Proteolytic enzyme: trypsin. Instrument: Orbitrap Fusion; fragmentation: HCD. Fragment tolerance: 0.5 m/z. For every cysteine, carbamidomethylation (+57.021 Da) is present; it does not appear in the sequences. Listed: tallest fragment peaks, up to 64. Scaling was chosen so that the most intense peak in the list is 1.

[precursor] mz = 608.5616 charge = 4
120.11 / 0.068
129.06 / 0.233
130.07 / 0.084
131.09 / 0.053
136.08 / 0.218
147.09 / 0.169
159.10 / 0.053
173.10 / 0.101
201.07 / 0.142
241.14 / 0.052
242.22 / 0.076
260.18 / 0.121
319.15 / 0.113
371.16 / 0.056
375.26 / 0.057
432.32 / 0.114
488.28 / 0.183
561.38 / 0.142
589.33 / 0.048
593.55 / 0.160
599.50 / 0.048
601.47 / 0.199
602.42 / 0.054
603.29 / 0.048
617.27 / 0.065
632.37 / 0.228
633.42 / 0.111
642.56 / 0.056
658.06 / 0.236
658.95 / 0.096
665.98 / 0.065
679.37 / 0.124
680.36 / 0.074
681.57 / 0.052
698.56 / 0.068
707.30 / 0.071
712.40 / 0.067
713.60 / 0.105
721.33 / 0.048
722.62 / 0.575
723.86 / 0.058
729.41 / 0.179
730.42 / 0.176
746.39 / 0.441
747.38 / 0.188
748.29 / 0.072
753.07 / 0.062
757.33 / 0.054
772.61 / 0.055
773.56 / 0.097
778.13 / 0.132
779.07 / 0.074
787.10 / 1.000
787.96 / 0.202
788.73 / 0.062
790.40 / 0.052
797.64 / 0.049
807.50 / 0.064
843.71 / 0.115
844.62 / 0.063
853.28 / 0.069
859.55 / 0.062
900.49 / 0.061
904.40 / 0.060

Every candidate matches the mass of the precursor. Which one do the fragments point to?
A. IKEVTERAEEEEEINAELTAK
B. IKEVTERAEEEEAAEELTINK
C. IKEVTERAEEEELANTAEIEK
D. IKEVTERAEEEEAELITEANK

IKEVTERAEEEEEINAELTAK, listed as A.

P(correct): 99%
Identified fragments: y1 147.09 | y3 319.15 | y4 432.32 | y5 561.38 | y6 632.37 | y7 746.39 | y8 859.55 | y13^2+ 753.07 | y20^3+ 773.56 | b2 242.22 | b3 371.16 | b10^2+ 593.55 | b11^2+ 658.06 | b12^2+ 722.62 | b13^2+ 787.10 | b14^2+ 843.71 | b15^2+ 900.49 | y1-H2O 129.06 | y2-NH3 201.07 | y7-NH3 729.41 | y12-H2O^2+ 679.37 | y6 M+1 633.42 | y7 M+1 747.38